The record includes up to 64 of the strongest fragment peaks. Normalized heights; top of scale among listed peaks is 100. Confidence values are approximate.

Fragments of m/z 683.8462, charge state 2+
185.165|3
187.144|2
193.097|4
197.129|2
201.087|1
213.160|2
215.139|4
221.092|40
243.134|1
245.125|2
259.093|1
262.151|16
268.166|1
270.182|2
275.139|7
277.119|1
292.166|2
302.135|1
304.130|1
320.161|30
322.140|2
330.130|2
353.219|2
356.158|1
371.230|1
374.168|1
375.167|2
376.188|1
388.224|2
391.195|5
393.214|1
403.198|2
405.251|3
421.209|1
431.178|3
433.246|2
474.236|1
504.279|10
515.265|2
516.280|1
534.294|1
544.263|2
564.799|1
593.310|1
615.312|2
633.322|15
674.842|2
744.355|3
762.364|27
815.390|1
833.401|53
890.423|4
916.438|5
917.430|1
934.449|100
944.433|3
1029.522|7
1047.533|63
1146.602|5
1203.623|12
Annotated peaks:
- 262.15: y2 +SR
- 391.20: y3 +E
- 504.28: y4 +I
- 633.32: y5 +E
- 762.36: y6 +E
- 833.40: y7 +A
- 934.45: y8 +T
- 1047.53: y9 +L
- 1146.60: y10 +V
- 1203.62: y11 +G
- 221.09: b2 +YG
- 320.16: b3 +V
- 433.25: b4 +L
- 534.29: b5 +T
- 245.13: y2-NH3
- 374.17: y3-NH3
- 615.31: y5-H2O
- 744.36: y6-H2O
- 815.39: y7-H2O
- 916.44: y8-H2O
- 917.43: y8-NH3
- 1029.52: y9-H2O
- 515.27: y9-H2O++
- 564.80: y10-H2O++
- 593.31: y11-H2O++
- 516.28: b5-H2O
- 193.10: a2
- 292.17: a3
- 405.25: a4
- 674.84: precursor-H2O++
- 185.17: int(VL-CO)
- 187.14: int(LT-CO)
- 197.13: int(LT-H2O)
- 201.09: int(AE)
- 213.16: int(VL)
- 215.14: int(LT)
- 243.13: int(EI)
- 259.09: int(EE)
- 270.18: int(GVL)
- 302.14: int(TAE)
- 330.13: int(AEE)
- 371.23: int(GVLT)
- 431.18: int(TAEE)
Likeliest peptide: YGVLTAEEIESR 0.99
Precursor mass error: +0.2 ppm
Intensity explained: 93%
Cleavages seen: 10 of 11
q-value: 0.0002
Protein: Glutamine synthetase (glnA, Q8KCK4)
Organism: Chlorobaculum tepidum
Order taken from the database: S11-R12

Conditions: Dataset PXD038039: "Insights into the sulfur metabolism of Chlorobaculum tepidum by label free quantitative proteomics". The sample analysed here came from Chlorobaculum tepidum TLS. Experimental condition: material: extracellular sulfur globules; time: 40 hours post incubation. Peptides were produced with trypsin as the protease. Tandem mass spectra were obtained by HCD.